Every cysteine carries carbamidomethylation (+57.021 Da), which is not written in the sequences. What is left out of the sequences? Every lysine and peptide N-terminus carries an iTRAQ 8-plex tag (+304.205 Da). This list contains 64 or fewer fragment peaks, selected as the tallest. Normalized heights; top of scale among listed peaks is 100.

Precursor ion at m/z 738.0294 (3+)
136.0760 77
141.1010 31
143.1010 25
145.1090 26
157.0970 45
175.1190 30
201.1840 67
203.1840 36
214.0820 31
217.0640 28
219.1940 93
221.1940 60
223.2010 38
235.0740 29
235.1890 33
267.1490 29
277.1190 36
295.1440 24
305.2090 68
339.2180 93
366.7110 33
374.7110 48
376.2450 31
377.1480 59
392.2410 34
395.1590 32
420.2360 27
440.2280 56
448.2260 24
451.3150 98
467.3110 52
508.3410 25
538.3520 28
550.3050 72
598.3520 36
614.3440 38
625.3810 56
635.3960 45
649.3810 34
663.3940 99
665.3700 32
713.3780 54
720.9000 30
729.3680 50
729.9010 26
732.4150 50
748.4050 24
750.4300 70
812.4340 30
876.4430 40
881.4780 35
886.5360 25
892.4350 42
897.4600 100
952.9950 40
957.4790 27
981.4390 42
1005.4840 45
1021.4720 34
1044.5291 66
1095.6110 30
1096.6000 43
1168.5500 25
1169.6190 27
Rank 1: STGISM[Oxidation]FFEYDM[Dioxidation]K 0.90
PTMs: oxidation on M6 and dioxidation on M12 | Formula: C84[13C]14H150N20[15N]2O31S2 | Calculated monoisotopic mass: 2211.0689 Da | Share of listed intensity explained: 34% | Bonds covered: 11 of 12 | Protein match: Tr-type G domain-containing protein (PTTT1_LOCUS10887, A0A8J9X4D6) | Position in protein: 64-76 | Organism: Phaeodactylum tricornutum | Neutral mass: 2211.066 Da | Order not shown by the fragments: T2-G3
Fragment matches: 897.46 is b6; 663.39 is b4; 451.32 is y1; 136.08 is immonium Y; 550.31 is b3; 750.43 is b5; 305.21 is cleaved tag; 1044.53 is b7; 732.42 is b5-H2O; 729.37 is y3; 635.40 is a4; 892.44 is y4; 614.34 is y2; 392.24 is b1; 1021.47 is y5; 1168.55 is y6

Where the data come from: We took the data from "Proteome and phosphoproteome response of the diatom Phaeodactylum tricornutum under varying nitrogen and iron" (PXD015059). Sample origin: Phaeodactylum tricornutum. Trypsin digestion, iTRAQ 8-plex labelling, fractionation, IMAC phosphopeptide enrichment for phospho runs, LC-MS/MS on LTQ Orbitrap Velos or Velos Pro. Recorded for this sample: material: cells. Protease: trypsin. Acquired on LTQ Orbitrap Velos.